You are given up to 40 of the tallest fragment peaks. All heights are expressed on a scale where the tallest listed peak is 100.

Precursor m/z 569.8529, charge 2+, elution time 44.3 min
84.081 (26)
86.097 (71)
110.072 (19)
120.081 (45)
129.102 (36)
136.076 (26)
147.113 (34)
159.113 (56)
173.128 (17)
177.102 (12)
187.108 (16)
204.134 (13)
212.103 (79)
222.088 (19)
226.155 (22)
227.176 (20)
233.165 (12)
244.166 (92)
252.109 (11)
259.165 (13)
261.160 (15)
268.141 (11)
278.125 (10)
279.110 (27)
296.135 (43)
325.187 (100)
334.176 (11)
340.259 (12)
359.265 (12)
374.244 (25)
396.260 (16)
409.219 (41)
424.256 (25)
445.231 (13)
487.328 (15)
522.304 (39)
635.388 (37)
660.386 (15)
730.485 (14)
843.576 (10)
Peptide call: (cam)-THILLFLPK
Reliability: 50%
Other candidates: TH(cam)ILLFLPK - 25%
Neutral mass: 1137.691 Da
Interpreted peaks for the first candidate:
y(1)	147.113
y(2)	244.166
y(6)	730.485
y(7)	843.576
b(2)	296.135
b(3)	409.219
b(4)	522.304
b(5)	635.388
y(1)-18	129.102
y(2)-18	226.155
b(2)-18	278.125
a(2)	268.141
internal IL	227.176
internal LF-28	233.165
internal LF	261.160
internal ILL	340.259
internal LLF	374.244
internal ILLF	487.328
imm(K-17)	84.081
imm(L/I)	86.097
imm(H)	110.072
imm(F)	120.081

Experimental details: Sample origin: Mus musculus. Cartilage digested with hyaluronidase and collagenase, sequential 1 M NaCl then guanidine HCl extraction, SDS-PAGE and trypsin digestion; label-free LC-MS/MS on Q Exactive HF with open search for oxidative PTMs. Experimental condition: strain: C57BL/6; material: knee joint cartilage; health: osteoarthritis (anterior cruciate ligament transection). The proteins had been digested by trypsin. Mass spectrometer used: Q Exactive HF.